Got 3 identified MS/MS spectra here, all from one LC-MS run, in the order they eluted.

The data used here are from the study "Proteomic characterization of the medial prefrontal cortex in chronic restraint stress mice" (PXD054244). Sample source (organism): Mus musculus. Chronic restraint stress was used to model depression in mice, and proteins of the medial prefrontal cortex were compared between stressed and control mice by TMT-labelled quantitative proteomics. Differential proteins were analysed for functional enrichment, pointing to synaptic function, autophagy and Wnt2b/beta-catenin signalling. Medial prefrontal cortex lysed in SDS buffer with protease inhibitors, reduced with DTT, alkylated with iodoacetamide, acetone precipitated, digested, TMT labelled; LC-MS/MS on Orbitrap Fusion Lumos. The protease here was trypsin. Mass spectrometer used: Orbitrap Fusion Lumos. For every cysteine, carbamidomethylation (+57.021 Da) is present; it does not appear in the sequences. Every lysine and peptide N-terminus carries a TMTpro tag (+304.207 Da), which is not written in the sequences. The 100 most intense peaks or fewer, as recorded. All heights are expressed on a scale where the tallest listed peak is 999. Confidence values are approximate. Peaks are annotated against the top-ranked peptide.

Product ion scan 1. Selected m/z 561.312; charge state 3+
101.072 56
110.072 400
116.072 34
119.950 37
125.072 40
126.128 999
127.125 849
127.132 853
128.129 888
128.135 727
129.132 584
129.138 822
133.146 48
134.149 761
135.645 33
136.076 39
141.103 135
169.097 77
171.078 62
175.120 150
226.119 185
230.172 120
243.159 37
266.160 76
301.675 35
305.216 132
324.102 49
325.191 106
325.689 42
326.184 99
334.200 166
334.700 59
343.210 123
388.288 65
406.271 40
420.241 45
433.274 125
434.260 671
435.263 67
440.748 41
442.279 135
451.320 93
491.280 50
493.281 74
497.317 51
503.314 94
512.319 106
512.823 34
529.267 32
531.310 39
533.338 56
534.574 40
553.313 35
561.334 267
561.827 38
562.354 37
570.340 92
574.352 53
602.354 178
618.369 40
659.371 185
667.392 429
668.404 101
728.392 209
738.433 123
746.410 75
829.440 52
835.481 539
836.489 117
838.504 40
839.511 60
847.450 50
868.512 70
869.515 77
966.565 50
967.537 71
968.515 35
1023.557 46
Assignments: 175.12 y_1 +R; 343.21 y_3 +PA; 442.28 y_4 +V; 570.34 y_5 +Q; 667.39 y_6 +P; 334.20 y_6 2+; 738.43 y_7 +A; 835.48 y_8 +P; 1023.56 y_10 +ST; 434.26 b_1 +E; 531.31 b_2 +P; 602.35 b_3 +A; 659.37 b_4 +G; 746.41 b_5 +S; 847.45 b_6 +T; 326.18 y_3-NH3; 553.31 y_5-NH3; 325.69 y_6-NH3 2+; 728.39 b_5-H2O; 829.44 b_6-H2O; 406.27 a_1; 503.31 a_2; 574.35 a_3; 141.10 internal PA-CO; 169.10 internal PA; 226.12 internal PQ; 325.19 internal PQV; 493.28 internal PAPQV; 101.07 immonium Q; 305.22 intact tag; 126.13 reporter; 127.13 reporter; 127.13 reporter; 128.13 reporter; 128.14 reporter; 129.13 reporter; 129.14 reporter; 133.15 reporter; 134.15 reporter; 334.70 y_6 2+ iso1; 435.26 b_1 iso1; 836.49 y_8 iso1
Call: EPAGSTPAPQVPAR (99%)
Mods: only the fixed ones
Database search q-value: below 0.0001

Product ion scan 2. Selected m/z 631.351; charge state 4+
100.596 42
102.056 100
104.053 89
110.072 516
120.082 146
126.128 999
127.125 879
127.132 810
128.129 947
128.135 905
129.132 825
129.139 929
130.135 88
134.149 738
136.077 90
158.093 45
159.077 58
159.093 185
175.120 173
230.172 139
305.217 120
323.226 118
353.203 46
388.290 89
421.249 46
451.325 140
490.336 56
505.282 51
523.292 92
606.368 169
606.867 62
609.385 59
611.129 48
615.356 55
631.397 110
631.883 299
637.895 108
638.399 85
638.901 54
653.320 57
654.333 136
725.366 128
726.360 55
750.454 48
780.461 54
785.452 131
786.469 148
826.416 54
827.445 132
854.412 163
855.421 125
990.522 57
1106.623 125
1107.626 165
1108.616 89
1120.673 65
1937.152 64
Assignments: 175.12 y_1 +R; 785.45 y_7; 609.39 y_8 2+ +K; 637.90 y_9 2+ +G; 523.29 b_2 +MS; 654.33 b_3 +M; 725.37 b_4 +A; 854.41 b_5 +E; 653.32 b_10 2+; 158.09 y_1-NH3; 505.28 b_2-H2O; 826.42 a_5; 102.06 immonium E; 104.05 immonium M; 110.07 immonium H; 305.22 intact tag; 126.13 reporter; 127.13 reporter; 127.13 reporter; 128.13 reporter; 128.14 reporter; 129.13 reporter; 129.14 reporter; 130.14 reporter; 134.15 reporter; 638.40 y_9 2+ iso1; 638.90 y_9 2+ iso2; 855.42 b_5 iso1
Call: MSMAEVASHGKPLLSAER (90%)
Mods: only the fixed ones
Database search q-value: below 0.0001

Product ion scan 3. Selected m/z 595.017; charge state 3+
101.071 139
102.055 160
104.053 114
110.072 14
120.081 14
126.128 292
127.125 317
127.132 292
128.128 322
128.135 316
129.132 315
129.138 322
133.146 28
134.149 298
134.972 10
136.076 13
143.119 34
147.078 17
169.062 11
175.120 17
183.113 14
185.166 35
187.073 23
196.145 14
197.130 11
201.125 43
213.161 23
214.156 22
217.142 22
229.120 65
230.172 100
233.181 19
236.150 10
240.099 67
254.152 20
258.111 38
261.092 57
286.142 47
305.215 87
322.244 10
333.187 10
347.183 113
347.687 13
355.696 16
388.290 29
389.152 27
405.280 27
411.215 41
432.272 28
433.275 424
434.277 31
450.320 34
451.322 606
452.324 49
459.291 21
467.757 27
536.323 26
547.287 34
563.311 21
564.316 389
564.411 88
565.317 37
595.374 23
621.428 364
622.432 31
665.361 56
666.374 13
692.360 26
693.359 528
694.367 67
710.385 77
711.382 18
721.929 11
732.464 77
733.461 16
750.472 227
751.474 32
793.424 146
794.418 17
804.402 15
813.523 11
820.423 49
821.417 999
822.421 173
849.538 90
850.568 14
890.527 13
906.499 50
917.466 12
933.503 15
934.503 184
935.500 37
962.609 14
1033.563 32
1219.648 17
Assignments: 451.32 y_1 +K; 564.41 y_2 +I; 621.43 y_3 +G; 750.47 y_4 +E; 849.54 y_5 +V; 433.28 b_1 +Q; 564.32 b_2 +M; 693.36 b_3 +E; 821.42 b_4 +Q; 934.50 b_5 +I; 1033.56 b_6 +V; 732.46 y_4-H2O; 547.29 b_2-NH3; 405.28 a_1; 536.32 a_2; 665.36 a_3; 793.42 a_4; 169.06 internal EG-H2O; 185.17 internal IV-CO; 187.07 internal EG; 201.13 internal VE-CO; 213.16 internal IV; 229.12 internal VE; 240.10 internal EQ-H2O; 258.11 internal EQ; 261.09 internal ME; 286.14 internal VEG; 389.15 internal MEQ; 101.07 immonium Q; 102.06 immonium E; 104.05 immonium M; 305.22 intact tag; 126.13 reporter; 127.13 reporter; 127.13 reporter; 128.13 reporter; 128.14 reporter; 129.13 reporter; 129.14 reporter; 133.15 reporter; 134.15 reporter; 434.28 b_1 iso1; 452.32 y_1 iso1; 565.32 b_2 iso1; 622.43 y_3 iso1; 694.37 b_3 iso1; 733.46 y_4-H2O iso1; 751.47 y_4 iso1; 822.42 b_4 iso1; 935.50 b_5 iso1
Call: QMEQIVEGIK (99%)
Mods: only the fixed ones
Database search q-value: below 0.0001